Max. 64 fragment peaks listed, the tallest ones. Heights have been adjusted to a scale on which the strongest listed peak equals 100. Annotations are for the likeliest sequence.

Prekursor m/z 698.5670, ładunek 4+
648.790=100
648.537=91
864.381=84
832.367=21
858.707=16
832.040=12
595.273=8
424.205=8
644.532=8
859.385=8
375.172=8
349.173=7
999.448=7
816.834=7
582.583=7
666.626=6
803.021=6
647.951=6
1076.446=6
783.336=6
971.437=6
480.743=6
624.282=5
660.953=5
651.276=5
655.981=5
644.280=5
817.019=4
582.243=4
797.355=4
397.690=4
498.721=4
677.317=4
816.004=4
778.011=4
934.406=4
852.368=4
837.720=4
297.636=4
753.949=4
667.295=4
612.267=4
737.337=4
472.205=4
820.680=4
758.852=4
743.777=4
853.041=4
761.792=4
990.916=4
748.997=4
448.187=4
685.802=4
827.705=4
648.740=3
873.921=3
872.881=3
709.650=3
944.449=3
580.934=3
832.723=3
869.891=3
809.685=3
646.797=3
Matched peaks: 349.173 [y3 +SDK], 737.337 [y7], 1076.446 [y10 +DHS], 595.273 [y11 2+ +L], 872.881 [y15 2+], 582.243 [y15 3+], 999.448 [y18 2+ +GPV], 666.626 [y18 3+], 803.021 [y22 3+], 832.040 [y23 3+ +S], 864.381 [y24 3+ +P], 648.537 [y24 4+], 397.690 [b8 2+], 472.205 [y9-H2O 2+], 685.802 [y13-H2O 2+], 990.916 [y18-NH3 2+], 624.282 [internal PVIY[+79.9663]A], 648.790 [y24 4+ isotope], 832.367 [y23 3+ isotope]
Candidate sequences:
#1 SLPSGSHQGPVIY[+79.9663]AQLDHSGGHHSDK (confidence 80%)
#2 other (confidence 20%)
Measured neutral mass: 2790.239 Da

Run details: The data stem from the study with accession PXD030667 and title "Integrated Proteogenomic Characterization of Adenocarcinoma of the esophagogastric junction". Sample origin: Homo sapiens. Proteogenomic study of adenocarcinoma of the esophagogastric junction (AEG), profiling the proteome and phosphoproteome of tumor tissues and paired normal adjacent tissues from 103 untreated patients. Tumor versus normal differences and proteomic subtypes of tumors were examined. Digestion protease: trypsin. Acquisition instrument: autoflex.